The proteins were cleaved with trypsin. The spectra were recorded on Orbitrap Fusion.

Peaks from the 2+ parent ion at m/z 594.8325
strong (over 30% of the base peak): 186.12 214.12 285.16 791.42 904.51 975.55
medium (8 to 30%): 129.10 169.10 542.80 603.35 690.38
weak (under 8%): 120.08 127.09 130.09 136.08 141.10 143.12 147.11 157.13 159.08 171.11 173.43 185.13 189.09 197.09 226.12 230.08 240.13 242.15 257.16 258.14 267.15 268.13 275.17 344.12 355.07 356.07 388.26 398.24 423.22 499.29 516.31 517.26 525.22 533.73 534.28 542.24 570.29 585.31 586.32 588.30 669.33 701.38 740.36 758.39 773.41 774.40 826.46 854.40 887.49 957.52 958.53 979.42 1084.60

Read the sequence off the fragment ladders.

The precursor has m/z 594.8325 and charge 2+, which gives a neutral mass of 1187.650 Da.

Starting from water plus a proton (19.018), the y series reads from the C-terminus:
y1 147.11: +128.09 = K
y2 275.17: +128.06 = Q
y3 388.26: +113.09 = L/I
y4 516.31: +128.05 = Q
y5 603.35: +87.04 = S
y6 690.38: +87.03 = S
y7 791.42: +101.04 = T
y8 904.51: +113.09 = L/I
y9 975.55: +71.04 = A
Remaining mass between the last y ion and MH+: 213.11 = possibly G + R, or N + V

Start at 1.007 (a proton) and follow the b series from the N-terminus:
b2 214.12: +213.11 = possibly G + R, or N + V
b3 285.16: +71.04 = A
b4 398.24: +113.08 = L/I
b5 499.29: +101.05 = T
b6 586.32: +87.03 = S

The steps fix [gap 213.11]ALTSSQLQK, where a mass stands for residues that they leave open. Mass does not tell L from I, so L stands for either.

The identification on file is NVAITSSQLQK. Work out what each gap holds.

213.11 Da is NV, whose residues add up to 213.111.
The peptide's calculated mass is 1187.651 Da.

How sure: 0.99
Explained peaks:
m/z 147.11: y1
m/z 275.17: y2
m/z 388.26: y3
m/z 516.31: y4
m/z 603.35: y5
m/z 690.38: y6
m/z 791.42: y7
m/z 904.51: y8
m/z 975.55: y9
m/z 214.12: b2
m/z 285.16: b3
m/z 398.24: b4
m/z 499.29: b5
m/z 586.32: b6
m/z 129.10: y1-H2O
m/z 130.09: y1-NH3
m/z 258.14: y2-NH3
m/z 773.41: y7-H2O
m/z 774.40: y7-NH3
m/z 887.49: y8-NH3
m/z 197.09: b2-NH3
m/z 267.15: b3-H2O
m/z 268.13: b3-NH3
m/z 186.12: a2
m/z 257.16: a3
m/z 143.12: int VA-CO
m/z 157.13: int AI-CO
m/z 171.11: int VA
m/z 185.13: int AI
m/z 189.09: int TS
m/z 242.15: int QL